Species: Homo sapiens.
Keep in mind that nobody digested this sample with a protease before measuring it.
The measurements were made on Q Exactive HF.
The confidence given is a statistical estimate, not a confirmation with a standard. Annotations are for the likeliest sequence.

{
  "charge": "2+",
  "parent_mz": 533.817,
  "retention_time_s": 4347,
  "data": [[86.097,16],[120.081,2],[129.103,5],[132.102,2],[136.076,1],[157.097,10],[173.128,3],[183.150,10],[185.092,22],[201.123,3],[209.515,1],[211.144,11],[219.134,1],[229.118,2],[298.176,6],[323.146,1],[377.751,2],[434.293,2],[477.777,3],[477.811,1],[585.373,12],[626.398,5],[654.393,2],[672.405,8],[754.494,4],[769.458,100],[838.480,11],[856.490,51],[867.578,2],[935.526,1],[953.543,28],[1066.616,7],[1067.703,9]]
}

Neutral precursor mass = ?
Evaluating 2 × (m/z − 1.00728) gives 1065.619 Da.

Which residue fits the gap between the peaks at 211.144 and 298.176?
The two peaks differ by 87.032; this matches serine (S), residue mass 87.032.

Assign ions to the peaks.
86.097: imm. L/I; 132.102: y1; 157.097: int PS-CO; 183.150: a2; 185.092: int PS; 201.123: y2-H2O; 211.144: b2; 219.134: y2; 298.176: b3; 585.373: y5; 654.393: y6-H2O; 672.405: y6; 769.458: y7; 838.480: y8-H2O; 856.490: y8; 935.526: b9; 953.543: y9

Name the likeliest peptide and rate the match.
LPSPSPRISL
Reliability: confident, 99%
Not ruled out: none

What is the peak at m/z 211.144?
m/z 211.144 = b2; the first 2 residues (LP), charge 1+.

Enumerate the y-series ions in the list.
y1, y2, y5, y6, y7, y8 and y9.

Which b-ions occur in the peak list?
b2, b3 and b9.